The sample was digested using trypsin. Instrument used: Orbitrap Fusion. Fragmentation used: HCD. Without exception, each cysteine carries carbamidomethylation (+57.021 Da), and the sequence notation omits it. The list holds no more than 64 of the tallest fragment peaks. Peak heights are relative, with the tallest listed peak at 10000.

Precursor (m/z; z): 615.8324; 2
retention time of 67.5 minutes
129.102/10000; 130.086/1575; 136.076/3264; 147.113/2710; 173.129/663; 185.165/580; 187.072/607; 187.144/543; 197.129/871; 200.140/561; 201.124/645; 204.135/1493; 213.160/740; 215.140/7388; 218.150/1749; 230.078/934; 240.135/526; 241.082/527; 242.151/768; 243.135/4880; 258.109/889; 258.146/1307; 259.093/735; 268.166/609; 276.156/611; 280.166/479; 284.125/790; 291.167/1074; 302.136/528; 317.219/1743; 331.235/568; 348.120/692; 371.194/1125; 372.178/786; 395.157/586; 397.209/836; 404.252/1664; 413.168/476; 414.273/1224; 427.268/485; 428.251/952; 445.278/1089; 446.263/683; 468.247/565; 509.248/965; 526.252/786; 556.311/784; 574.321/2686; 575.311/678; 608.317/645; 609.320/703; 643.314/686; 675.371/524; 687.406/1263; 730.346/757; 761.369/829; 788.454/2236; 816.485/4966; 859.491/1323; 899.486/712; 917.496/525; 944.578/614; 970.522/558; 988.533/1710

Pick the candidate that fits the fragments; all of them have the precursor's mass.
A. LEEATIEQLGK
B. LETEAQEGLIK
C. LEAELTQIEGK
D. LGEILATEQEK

A fits best. Matched b and y ions by option: 11 for A, 4 for B, 9 for C and 2 for D.

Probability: 0.99
Peak annotations: 129.102: y1-H2O | 130.086: y1-NH3 | 147.113: y1 | 204.135: y2 | 215.140: a2 | 243.135: b2 | 284.125: int(EAT-H2O) | 302.136: int(EAT) | 317.219: y3 | 371.194: int(IEQ) | 372.178: b3 | 427.268: y4-H2O | 428.251: y4-NH3 | 445.278: y4 | 526.252: b5-H2O | 556.311: y5-H2O | 574.321: y5 | 687.406: y6 | 788.454: y7 | 859.491: y8 | 970.522: y9-H2O | 988.533: y9
Probably co-isolated: DGIKPSLSTLAK (2+), giving 218.150: y2 | 331.235: y3 | 816.485: y8 | 899.486: b9 | 944.578: y9